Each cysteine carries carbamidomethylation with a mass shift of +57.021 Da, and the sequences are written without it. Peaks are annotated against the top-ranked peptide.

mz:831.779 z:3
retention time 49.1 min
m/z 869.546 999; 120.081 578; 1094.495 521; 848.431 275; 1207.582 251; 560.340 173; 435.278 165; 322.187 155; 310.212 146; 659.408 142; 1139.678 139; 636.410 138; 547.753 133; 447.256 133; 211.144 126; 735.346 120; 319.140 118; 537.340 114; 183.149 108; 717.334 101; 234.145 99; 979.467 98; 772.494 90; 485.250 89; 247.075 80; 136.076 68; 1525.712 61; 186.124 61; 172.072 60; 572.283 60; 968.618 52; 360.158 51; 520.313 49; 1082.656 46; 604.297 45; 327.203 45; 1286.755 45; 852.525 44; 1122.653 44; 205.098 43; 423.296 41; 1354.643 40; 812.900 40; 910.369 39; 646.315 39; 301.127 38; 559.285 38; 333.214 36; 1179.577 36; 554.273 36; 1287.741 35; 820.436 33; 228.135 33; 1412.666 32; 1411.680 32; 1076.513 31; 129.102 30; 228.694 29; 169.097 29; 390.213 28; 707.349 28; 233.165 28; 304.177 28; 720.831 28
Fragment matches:
- 120.081: F immonium
- 129.102: y1-H2O
- 136.076: Y immonium
- 172.072: int GN
- 183.149: int PL-CO
- 205.098: int FG
- 211.144: int PL
- 228.135: int LN
- 234.145: y2
- 247.075: int MD
- 301.127: int HY
- 304.177: b3-H2O
- 310.212: int VPL
- 319.140: int FGN
- 322.187: b3
- 327.203: int VLN
- 333.214: y3
- 360.158: int LMD
- 423.296: int PLVL
- 435.278: y8++
- 447.256: y4
- 485.250: b4
- 537.340: int PLVLN
- 547.753: b9++
- 554.273: b5-H2O
- 560.340: y5
- 572.283: b5
- 604.297: b10++
- 636.410: int PLVLNV
- 659.408: y6
- 707.349: a6
- 717.334: b6-H2O
- 735.346: b6
- 772.494: y7
- 812.900: b14++
- 820.436: a7
- 848.431: b7
- 852.525: y8-NH3
- 869.546: y8
- 968.618: y9
- 979.467: b8
- 1082.656: y10
- 1094.495: b9
- 1122.653: y11-NH3
- 1139.678: y11
- 1207.582: b10
- 1286.755: y12
- 1354.643: b11
- 1411.680: b12
- 1525.712: b13
Top hit: ALHYSYLMDLFGNVPLVLNVSK
Estimated confidence: 0.99
Bonds covered: 18 of 21
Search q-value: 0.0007

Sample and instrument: Proteolysis was carried out with trypsin. Spectra were recorded on Q Exactive HF using HCD fragmentation.